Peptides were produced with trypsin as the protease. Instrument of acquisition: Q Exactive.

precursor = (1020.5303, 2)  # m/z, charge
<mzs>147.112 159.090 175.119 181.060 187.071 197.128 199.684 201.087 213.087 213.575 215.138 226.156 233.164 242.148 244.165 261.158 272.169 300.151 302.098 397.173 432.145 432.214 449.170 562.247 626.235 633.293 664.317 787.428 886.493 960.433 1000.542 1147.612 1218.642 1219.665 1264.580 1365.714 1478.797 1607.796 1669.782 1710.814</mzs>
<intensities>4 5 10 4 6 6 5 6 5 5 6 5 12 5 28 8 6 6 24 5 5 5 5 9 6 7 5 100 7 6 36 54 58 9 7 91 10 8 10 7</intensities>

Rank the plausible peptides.
LFDGEIFAFNVPVSETVR
Chance of being right: 0.99

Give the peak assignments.
y1 (175.12), GE internal (187.07), VP internal (197.13), a2 (233.16), b2 (261.16), DGE internal (302.10), b5 (562.25), y7 (787.43), y8 (886.49), y9 (1000.54), y10 (1147.61), y11 (1218.64), y12 (1365.71), y13 (1478.80)

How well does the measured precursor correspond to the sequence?
Theoretical m/z 1020.5255; mass error +4.7 ppm.

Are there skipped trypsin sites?
No missed sites.

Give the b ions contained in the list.
b2 and b5.

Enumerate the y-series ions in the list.
y1, y7, y8, y9, y10, y11, y12 and y13.